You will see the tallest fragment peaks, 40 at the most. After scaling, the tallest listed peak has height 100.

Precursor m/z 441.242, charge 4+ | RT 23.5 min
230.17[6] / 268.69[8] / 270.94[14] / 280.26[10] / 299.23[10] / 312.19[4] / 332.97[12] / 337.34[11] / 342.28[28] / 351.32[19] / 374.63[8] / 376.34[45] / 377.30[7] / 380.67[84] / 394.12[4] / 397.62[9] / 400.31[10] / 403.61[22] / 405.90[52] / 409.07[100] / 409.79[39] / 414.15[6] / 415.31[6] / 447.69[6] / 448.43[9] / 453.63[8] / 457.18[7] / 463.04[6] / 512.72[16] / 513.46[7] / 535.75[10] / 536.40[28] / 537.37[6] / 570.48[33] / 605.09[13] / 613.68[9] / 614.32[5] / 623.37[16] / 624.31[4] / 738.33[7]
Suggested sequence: [TMT6plex]-NK[TMT6plex]HGEDSC[Carbamidomethyl]K[TMT6plex] (high)
Chemical formula: C65[13C]12H127N18[15N]3O23S | Theoretical neutral mass: 1760.9448 Da | Share of listed intensity explained: 53% | Neutral mass: 1760.939 Da | Order not shown by the fragments: N1-K2, H3-G4
Assigned peaks: 268.69 y2++, 312.19 y3++, 342.28 b5+++ or b2-H2O++, 351.32 b2++, 376.34 y1+, 377.30 y1+ 13C, 380.67 b6+++, 409.79 b7+++, 448.43 b4++, 512.72 b5++, 536.40 y2+, 537.37 y2+ 13C, 570.48 b6++, 605.09 b7-H2O++, 613.68 b7++, 623.37 y3+, 624.31 y3+ 13C, 738.33 y4+

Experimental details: Species sampled: Mus musculus. Sample details: strain: C57BL/6 background; material: tibialis anterior muscle; health: mixed: healthy and Duchenne muscular dystrophy models; time: 16 weeks of age; multiplexed genotypes: wild type, mdx, mdx52 (3 mice each). Cleavage enzyme: trypsin. Precursors were fragmented using CID; instrument: Q Exactive. Fragment masses are of low resolution, good to about 0.5 m/z.